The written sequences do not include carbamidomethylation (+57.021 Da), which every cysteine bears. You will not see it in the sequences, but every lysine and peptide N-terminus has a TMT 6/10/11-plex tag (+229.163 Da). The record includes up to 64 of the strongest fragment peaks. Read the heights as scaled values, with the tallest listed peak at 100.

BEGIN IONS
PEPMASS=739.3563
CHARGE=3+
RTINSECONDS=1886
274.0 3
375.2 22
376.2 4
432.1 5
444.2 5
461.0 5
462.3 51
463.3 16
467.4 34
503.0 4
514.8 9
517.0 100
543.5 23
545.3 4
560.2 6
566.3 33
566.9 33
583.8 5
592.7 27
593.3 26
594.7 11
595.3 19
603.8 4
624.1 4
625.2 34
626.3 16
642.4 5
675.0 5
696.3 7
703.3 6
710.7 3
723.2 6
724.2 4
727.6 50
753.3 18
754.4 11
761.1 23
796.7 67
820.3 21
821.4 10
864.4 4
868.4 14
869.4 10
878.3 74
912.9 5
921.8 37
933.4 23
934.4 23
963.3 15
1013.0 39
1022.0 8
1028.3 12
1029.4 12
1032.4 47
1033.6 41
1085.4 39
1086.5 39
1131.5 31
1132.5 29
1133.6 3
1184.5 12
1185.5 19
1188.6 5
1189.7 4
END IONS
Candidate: DVTCDLVVGCDGAYSTVR [0.99]
Molecular formula: C89[13C]4H151N24[15N]O33S2
Theoretical neutral mass: 2215.0452 Da
Backbone bonds with an ion: 14 of 17
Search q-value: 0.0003
Protein's organism: Mus musculus
Observed mass: 2215.047 Da
Ion assignments: 274.0 [y2], 375.2 [y3], 376.2 [y3 13C], 462.3 [y4], 463.3 [y4 13C], 514.8 [y9(2+)], 543.5 [y10(2+)], 545.3 [b3], 566.3 [b8(2+)], 583.8 [y11-H2O(2+)], 592.7 [y11(2+)], 594.7 [b9(2+)], 625.2 [y5], 626.3 [y5 13C], 642.4 [y12(2+)], 675.0 [b10(2+)], 696.3 [y6], 753.3 [y7], 754.4 [y7 13C], 761.1 [b12(2+)], 796.7 [b13(2+)], 820.3 [b5], 821.4 [b5 13C], 868.4 [y8], 921.8 [b15(2+)], 933.4 [b6], 1022.0 [b17(2+)], 1028.3 [y9], 1032.4 [b7], 1085.4 [y10], 1131.5 [b8], 1184.5 [y11], 1188.6 [b9], 1189.7 [b9 13C]

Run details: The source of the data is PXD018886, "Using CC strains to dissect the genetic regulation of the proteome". Source species: Mus musculus. Sample conditions: material: liver; strain: Collaborative Cross inbred strains (mixed); mixed: 10 Collaborative Cross mice of both sexes plus pooled reference channel. Peptides were produced with trypsin as the protease. MS instrument: Orbitrap Fusion Lumos | fragmentation: CID. Fragment masses are of low resolution, good to about 0.5 m/z.